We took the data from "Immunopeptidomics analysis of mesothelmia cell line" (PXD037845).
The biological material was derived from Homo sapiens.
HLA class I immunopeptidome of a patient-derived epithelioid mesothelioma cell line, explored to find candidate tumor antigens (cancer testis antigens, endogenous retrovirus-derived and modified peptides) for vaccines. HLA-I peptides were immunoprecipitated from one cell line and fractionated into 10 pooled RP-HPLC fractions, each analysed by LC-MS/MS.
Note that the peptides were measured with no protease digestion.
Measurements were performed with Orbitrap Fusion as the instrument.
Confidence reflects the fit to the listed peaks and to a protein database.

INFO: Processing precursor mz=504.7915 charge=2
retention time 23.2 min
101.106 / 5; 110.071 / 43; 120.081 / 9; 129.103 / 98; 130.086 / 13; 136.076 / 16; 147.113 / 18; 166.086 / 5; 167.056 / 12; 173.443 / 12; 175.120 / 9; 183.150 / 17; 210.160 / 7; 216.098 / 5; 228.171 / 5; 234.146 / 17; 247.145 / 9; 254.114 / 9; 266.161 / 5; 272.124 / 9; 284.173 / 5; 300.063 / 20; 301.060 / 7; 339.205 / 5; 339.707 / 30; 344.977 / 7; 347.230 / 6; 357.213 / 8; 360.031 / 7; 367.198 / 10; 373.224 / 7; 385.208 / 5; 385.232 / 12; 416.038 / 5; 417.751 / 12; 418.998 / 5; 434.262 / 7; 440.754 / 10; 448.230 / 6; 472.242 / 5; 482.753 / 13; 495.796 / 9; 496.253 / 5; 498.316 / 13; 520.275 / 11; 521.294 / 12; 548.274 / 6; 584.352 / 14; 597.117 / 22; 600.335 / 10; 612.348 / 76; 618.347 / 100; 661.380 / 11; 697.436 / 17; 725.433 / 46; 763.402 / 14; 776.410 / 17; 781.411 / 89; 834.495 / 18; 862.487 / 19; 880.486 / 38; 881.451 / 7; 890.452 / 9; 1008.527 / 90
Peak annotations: [(101.11, "a1"), (129.10, "y1-H2O"), (130.09, "y1-NH3"), (136.08, "imm. Y"), (147.11, "y1"), (210.16, "b2-H2O"), (228.17, "b2"), (234.15, "y2"), (254.11, "internal PSS-H2O"), (272.12, "internal PSS"), (347.23, "y3"), (373.22, "b3-H2O"), (385.21, "internal PSSL"), (434.26, "y4"), (472.24, "internal PSSLS"), (521.29, "y5"), (600.34, "y6-H2O"), (618.35, "y6"), (763.40, "y7-H2O"), (781.41, "y7"), (880.49, "y8")]
Proposed peptide: KVYPSSLSK
Conf.: 0.99
Also possible: none in contention
Share of listed intensity explained: 42% | Bonds covered: 8 of 8 | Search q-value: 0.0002 | Source protein: Cullin-associated NEDD8-dissociated protein 1 (CAND1, Q86VP6) | Location: 721-729